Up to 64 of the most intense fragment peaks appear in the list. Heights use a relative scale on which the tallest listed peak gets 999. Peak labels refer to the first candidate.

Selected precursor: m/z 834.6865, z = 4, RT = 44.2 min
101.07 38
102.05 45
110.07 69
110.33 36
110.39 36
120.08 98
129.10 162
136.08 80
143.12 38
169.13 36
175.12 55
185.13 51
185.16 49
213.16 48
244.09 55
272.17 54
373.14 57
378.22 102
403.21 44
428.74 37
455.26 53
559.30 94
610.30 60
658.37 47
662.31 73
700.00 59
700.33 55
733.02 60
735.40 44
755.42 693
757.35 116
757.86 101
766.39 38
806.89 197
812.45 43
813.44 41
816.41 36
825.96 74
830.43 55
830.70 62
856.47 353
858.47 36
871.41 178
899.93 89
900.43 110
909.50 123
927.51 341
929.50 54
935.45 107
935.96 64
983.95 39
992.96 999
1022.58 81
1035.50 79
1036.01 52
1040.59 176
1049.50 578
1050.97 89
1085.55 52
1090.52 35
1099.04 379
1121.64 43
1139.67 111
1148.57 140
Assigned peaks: 102.05 = imm E | 110.07 = imm H | 175.12 = y1 | 185.13 = int(LA) | 185.16 = int(LV-CO) | 213.16 = int(LV) | 244.09 = int(GAD) | 272.17 = y2 | 373.14 = int(EGAD) | 378.22 = y7^2 | 403.21 = y3 | 428.74 = y8^2 | 455.26 = y9-H2O^2 | 559.30 = y5 | 610.30 = b7 | 658.37 = y6 | 662.31 = b20^3 | 700.00 = b21^3 | 733.02 = b22^3 | 755.42 = y7 | 757.35 = b15^2 | 806.89 = b16^2 | 830.43 = parent-NH3^4 | 856.47 = y8 | 871.41 = b17^2 | 899.93 = b18^2 | 900.43 = b18^2 isotope | 909.50 = y9-H2O | 927.51 = y9 | 935.45 = b19^2 | 983.95 = b20-H2O^2 | 992.96 = b20^2 | 1022.58 = y10-H2O | 1040.59 = y10 | 1049.50 = b21^2 | 1090.52 = b22-NH3^2 | 1099.04 = b22^2 | 1121.64 = y11-H2O | 1139.67 = y11 | 1148.57 = b23^2
Proposed peptides:
#1 SSGAAHVASTRMEEVVEGADLVVLATPVGVMPR (99%)
Chemical formula: C142H239N41O47S2; Monoisotopic mass: 3334.7013 Da; Backbone bonds with an ion: 18 of 32; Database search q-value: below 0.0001; Taxon: Akkermansia muciniphila; Precursor neutral mass: 3334.717 Da; Order not fixed by the main ion series: S1-V7, A8-V15, G29-V30

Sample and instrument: Origin (species): Akkermansia muciniphila ATCC BAA-835. The digestion used trypsin. The measurements used Orbitrap Exploris 480 as the mass spectrometer and HCD for fragmentation.